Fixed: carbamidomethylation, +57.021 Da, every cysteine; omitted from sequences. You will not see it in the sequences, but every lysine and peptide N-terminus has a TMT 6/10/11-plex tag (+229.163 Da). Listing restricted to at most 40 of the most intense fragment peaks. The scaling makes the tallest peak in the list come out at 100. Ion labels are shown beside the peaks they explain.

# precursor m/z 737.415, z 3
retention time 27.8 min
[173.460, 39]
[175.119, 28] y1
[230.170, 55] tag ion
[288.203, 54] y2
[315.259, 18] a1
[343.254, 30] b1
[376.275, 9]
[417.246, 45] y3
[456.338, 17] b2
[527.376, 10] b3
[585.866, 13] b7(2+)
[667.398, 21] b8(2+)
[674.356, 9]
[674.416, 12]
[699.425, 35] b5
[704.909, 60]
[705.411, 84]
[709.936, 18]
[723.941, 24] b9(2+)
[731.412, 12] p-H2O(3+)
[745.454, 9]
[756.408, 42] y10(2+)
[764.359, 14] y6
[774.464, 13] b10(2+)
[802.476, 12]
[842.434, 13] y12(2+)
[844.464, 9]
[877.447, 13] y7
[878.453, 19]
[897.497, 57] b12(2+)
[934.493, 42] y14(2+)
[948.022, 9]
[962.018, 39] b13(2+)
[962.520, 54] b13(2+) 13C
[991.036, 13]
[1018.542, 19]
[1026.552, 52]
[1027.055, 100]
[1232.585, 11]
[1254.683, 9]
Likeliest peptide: ILAGDKNYITMDELR (prob. 99%)
Mods: only the fixed ones; Elemental formula: C92[13C]8H166N22[15N]2O29S; Precursor neutral mass: 2209.223 Da

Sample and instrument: Species of origin: Homo sapiens. Recorded for this sample: material: sperm from semen; clinical group: normal. The digest was prepared with trypsin. Spectra were recorded on Orbitrap Fusion using HCD fragmentation.